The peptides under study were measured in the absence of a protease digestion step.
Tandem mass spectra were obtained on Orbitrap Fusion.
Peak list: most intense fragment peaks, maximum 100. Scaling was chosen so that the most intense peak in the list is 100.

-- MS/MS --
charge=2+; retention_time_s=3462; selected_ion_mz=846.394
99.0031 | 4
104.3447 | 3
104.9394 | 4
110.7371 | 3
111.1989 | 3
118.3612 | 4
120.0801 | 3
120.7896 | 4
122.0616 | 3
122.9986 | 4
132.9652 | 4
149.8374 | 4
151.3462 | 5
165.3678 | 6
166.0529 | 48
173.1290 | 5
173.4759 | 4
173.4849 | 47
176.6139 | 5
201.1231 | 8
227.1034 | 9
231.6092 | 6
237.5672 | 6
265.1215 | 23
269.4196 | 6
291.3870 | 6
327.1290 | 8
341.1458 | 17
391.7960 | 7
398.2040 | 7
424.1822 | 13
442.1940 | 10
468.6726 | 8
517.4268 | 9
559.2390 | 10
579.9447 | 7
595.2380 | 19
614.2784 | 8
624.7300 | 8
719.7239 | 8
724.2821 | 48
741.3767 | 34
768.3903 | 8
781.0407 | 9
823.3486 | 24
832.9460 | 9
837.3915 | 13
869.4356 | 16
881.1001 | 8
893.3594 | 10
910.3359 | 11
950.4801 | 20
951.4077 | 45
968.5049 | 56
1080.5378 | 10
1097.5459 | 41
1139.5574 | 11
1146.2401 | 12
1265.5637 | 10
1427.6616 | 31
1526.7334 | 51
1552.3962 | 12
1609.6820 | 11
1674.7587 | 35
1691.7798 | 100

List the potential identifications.
  SLPENTVQVESNEVM[+15.9949] (secure)

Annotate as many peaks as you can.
{"166.0529": "y1+", "173.1290": "a2+", "201.1231": "b2+", "227.1034": "internal PE", "265.1215": "y2+", "341.1458": "internal PEN", "442.1940": "internal PENT", "595.2380": "y5+", "724.2821": "y6+", "741.3767": "b7+", "823.3486": "y7+", "837.3915": "p-H2O++", "869.4356": "b8+", "951.4077": "y8+", "968.5049": "b9+", "1097.5459": "b10+", "1265.5637": "y11+", "1427.6616": "b13+", "1526.7334": "b14+", "1691.7798": "p+"}

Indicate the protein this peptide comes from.
Leucine-rich repeat flightless-interacting protein 1 (LRRFIP1, Q32MZ4), residues 380 to 394.